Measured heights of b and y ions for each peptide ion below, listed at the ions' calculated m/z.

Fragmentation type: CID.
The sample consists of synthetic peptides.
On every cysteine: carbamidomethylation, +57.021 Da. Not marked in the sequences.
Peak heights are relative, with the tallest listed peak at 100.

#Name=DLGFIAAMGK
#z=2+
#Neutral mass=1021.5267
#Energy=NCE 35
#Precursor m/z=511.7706
147.113 = 2% "y1"
204.134 = 6% "y2"
229.118 = 29% "b2"
239.128 = 4% "y5++"
286.140 = 19% "b3"
335.175 = 2% "y3"
369.204 = 7% "y7++"
406.212 = 22% "y4"
433.208 = 100% "b4"
454.257 = 12% "y9++"
477.249 = 36% "y5"
546.292 = 16% "b5"
590.333 = 52% "y6"
617.329 = 31% "b6"
688.366 = 7% "b7"
737.401 = 15% "y7"
794.423 = 91% "y8"
819.407 = 10% "b8"
876.428 = 15% "b9"
907.507 = 1% "y9"

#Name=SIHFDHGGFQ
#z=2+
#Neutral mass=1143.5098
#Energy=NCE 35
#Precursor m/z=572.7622
201.123 = 1% "b2"
273.127 = 1% "y5++"
294.145 = 4% "y2"
338.182 = 9% "b3"
351.166 = 1% "y3"
369.172 = 1% "b6++"
397.683 = 1% "b7++"
404.175 = 1% "y7++"
408.188 = 3% "y4"
426.193 = 3% "b8++"
472.704 = 100% "y8++"
499.728 = 14% "b9++"
529.246 = 3% "y9++"
545.247 = 7% "y5"
600.278 = 3% "b5"
660.274 = 7% "y6"
737.337 = 8% "b6"
794.358 = 3% "b7"
807.342 = 22% "y7"
851.379 = 6% "b8"
944.401 = 10% "y8"
998.448 = 21% "b9"

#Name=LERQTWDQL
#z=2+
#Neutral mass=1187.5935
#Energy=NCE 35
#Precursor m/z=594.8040
243.134 = 15% "b2"
260.160 = 11% "y2"
264.150 = 1% "b4++"
375.187 = 18% "y3"
399.235 = 14% "b3"
407.714 = 2% "b6++"
465.227 = 34% "b7++"
473.741 = 20% "y7++"
527.294 = 14% "b4"
529.257 = 100% "b8++"
538.262 = 5% "y8++"
561.267 = 14% "y4"
628.341 = 28% "b5"
662.314 = 6% "y5"
790.373 = 7% "y6"
814.421 = 63% "b6"
929.448 = 44% "b7"
946.474 = 12% "y7"
1057.506 = 5% "b8"
1075.517 = 1% "y8"

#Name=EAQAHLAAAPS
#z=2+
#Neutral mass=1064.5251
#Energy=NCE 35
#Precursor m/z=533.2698
201.087 = 1% "b2"
203.103 = 63% "y2"
269.124 = 1% "b5++"
274.140 = 14% "y3"
325.666 = 1% "b6++"
329.146 = 1% "b3"
345.177 = 3% "y4"
361.185 = 1% "b7++"
369.201 = 1% "y8++"
396.704 = 1% "b8++"
400.183 = 1% "b4"
416.214 = 2% "y5"
432.222 = 3% "b9++"
433.230 = 1% "y9++"
468.749 = 1% "y10++"
480.749 = 16% "b10++"
537.242 = 1% "b5"
650.326 = 1% "b6"
666.357 = 1% "y7"
721.363 = 8% "b7"
737.394 = 1% "y8"
792.400 = 21% "b8"
863.437 = 100% "b9"
936.490 = 1% "y10"
960.490 = 1% "b10"

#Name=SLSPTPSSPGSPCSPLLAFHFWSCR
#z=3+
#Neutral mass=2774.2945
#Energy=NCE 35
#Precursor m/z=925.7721
288.155 = 13% "b3"
335.150 = 2% "y2"
385.208 = 5% "b4"
422.182 = 2% "y3"
446.698 = 1% "y6++"
486.256 = 47% "b5"
520.232 = 11% "y7++"
555.751 = 7% "y8++"
583.309 = 8% "b6"
608.261 = 22% "y4"
612.293 = 11% "y9++"
668.835 = 5% "y10++"
670.341 = 7% "b7"
717.361 = 23% "y11++"
755.329 = 23% "y5"
757.373 = 65% "b8"
760.877 = 23% "y12++"
840.892 = 3% "y13++"
854.425 = 39% "b9"
889.419 = 70% "y14++"
892.388 = 14% "y6"
911.447 = 27% "b10"
932.935 = 9% "y15++"
961.445 = 8% "y16++"
998.479 = 21% "b11"
1010.993 = 100% "b20++"
1039.457 = 19% "y7"
1053.488 = 78% "y18++"
1095.532 = 11% "b12"
1097.004 = 38% "y19++"
1110.494 = 6% "y8"
1177.567 = 2% "b22++"
1196.054 = 29% "y21++"
1221.083 = 1% "b23++"
1223.578 = 17% "y9"
1288.096 = 17% "y23++"
1301.099 = 3% "b24++"
1336.662 = 2% "y10"
1342.594 = 3% "b14"
1344.639 = 1% "y24++"
1433.715 = 3% "y11"
1520.747 = 2% "y12"
1552.731 = 2% "b16"
1665.815 = 1% "b17"
1736.852 = 3% "b18"
1777.830 = 2% "y14"

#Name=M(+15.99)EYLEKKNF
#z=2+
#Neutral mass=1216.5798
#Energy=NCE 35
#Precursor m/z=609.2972
277.085 = 23% "b2"
280.129 = 14% "y2"
408.224 = 16% "y3"
440.149 = 44% "b3"
469.736 = 16% "b7++"
471.258 = 31% "y7++"
526.758 = 71% "b8++"
536.319 = 100% "y4"
553.233 = 11% "b4"
665.362 = 22% "y5"
682.275 = 22% "b5"
778.446 = 26% "y6"
810.370 = 5% "b6"
938.465 = 32% "b7"
941.509 = 34% "y7"
1052.508 = 2% "b8"
1070.552 = 2% "y8"

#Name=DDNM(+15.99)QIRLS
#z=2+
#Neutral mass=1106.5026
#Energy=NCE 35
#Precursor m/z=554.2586
219.134 = 9% "y2"
231.061 = 1% "b2"
345.104 = 2% "b3"
375.235 = 100% "y3"
382.210 = 1% "y6++"
439.232 = 16% "y7++"
445.195 = 34% "b7++"
488.319 = 53% "y4"
492.139 = 20% "b4"
496.745 = 5% "y8++"
501.737 = 63% "b8++"
616.378 = 13% "y5"
620.198 = 8% "b5"
733.282 = 51% "b6"
763.413 = 6% "y6"
877.456 = 3% "y7"
889.383 = 36% "b7"
992.483 = 1% "y8"
1002.467 = 2% "b8"

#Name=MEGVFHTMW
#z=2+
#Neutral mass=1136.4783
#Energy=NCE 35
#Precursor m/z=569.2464
205.097 = 42% "y1"
261.090 = 38% "b2"
318.112 = 14% "b3"
336.138 = 5% "y2"
351.157 = 1% "b6++"
361.160 = 1% "y5++"
417.180 = 17% "b4"
437.185 = 5% "y3"
439.205 = 4% "y7++"
467.202 = 11% "b8++"
503.726 = 6% "y8++"
564.249 = 1% "b5"
574.244 = 1% "y4"
701.308 = 7% "b6"
721.313 = 39% "y5"
802.355 = 8% "b7"
820.381 = 5% "y6"
877.403 = 91% "y7"
933.396 = 100% "b8"
1006.445 = 10% "y8"

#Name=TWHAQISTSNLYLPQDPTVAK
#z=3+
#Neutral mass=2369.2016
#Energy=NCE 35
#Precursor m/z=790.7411
258.163 = 1% "y5++"
288.134 = 3% "b2"
315.676 = 2% "y6++"
317.218 = 1% "y3"
369.190 = 2% "b6++"
412.706 = 2% "b7++"
418.266 = 1% "y4"
425.193 = 1% "b3"
428.232 = 24% "y8++"
463.230 = 1% "b8++"
484.774 = 10% "y9++"
496.230 = 1% "b4"
515.319 = 7% "y5"
620.309 = 17% "b11++"
622.848 = 2% "y11++"
624.289 = 3% "b5"
630.346 = 4% "y6"
701.841 = 31% "b12++"
723.385 = 2% "y13++"
737.373 = 5% "b6"
758.383 = 95% "b13++"
758.404 = 95% "y7"
817.425 = 2% "y15++"
824.405 = 2% "b7"
855.457 = 100% "y8"
870.939 = 5% "b15++"
873.967 = 5% "y16++"
925.453 = 1% "b8"
968.541 = 23% "y9"
976.979 = 7% "b17++"
1012.485 = 2% "b9"
1027.503 = 2% "b18++"
1077.037 = 16% "b19++"
1112.555 = 8% "b20++"
1126.528 = 1% "b10"
1131.604 = 10% "y10"
1135.084 = 2% "y20++"
1239.612 = 5% "b11"
1244.688 = 1% "y11"
1358.731 = 1% "y12"
1402.675 = 5% "b12"
1515.759 = 7% "b13"

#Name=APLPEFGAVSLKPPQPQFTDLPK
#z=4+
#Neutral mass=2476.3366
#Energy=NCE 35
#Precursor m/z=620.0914
179.128 = 1% "y3++"
244.166 = 1% "y2"
282.181 = 1% "b3"
357.250 = 2% "y3"
379.234 = 1% "b4"
424.729 = 1% "y7++"
465.926 = 1% "y12+++"
472.277 = 1% "y4"
473.256 = 82% "y8++"
508.277 = 3% "b5"
537.285 = 1% "y9++"
565.654 = 5% "y15+++"
573.324 = 3% "y5"
589.333 = 2% "y16+++"
608.340 = 4% "y17+++"
634.338 = 4% "y11++"
654.372 = 2% "b13++"
655.345 = 1% "b6"
657.363 = 1% "y18+++"
698.385 = 15% "y12++"
700.377 = 1% "y19+++"
702.898 = 7% "b14++"
712.366 = 5% "b7"
720.393 = 9% "y6"
732.728 = 5% "y20+++"
754.927 = 12% "y13++"
766.927 = 100% "b15++"
770.423 = 2% "y21+++"
783.404 = 29% "b8"
798.443 = 32% "y14++"
802.774 = 1% "y22+++"
815.454 = 1% "b16++"
847.977 = 3% "y15++"
848.451 = 3% "y7"
879.483 = 1% "b17++"
882.472 = 12% "b9"
883.496 = 7% "y16++"
945.504 = 16% "y8"
969.504 = 2% "b10"
985.541 = 1% "y18++"
1003.541 = 1% "b19++"
1073.563 = 1% "y9"
1082.588 = 3% "b11"
1170.615 = 1% "y10"
1210.683 = 1% "b12"
1267.668 = 1% "y11"
1307.736 = 1% "b13"
1404.789 = 1% "b14"

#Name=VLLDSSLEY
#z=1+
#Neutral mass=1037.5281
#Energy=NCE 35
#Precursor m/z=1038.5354
311.124 = 1% "y2"
326.244 = 1% "b3"
424.208 = 1% "y3"
441.271 = 6% "b4"
511.240 = 1% "y4"
528.303 = 4% "b5"
598.272 = 5% "y5"
615.335 = 19% "b6"
713.299 = 5% "y6"
728.419 = 40% "b7"
826.383 = 12% "y7"
857.461 = 100% "b8"
939.467 = 1% "y8"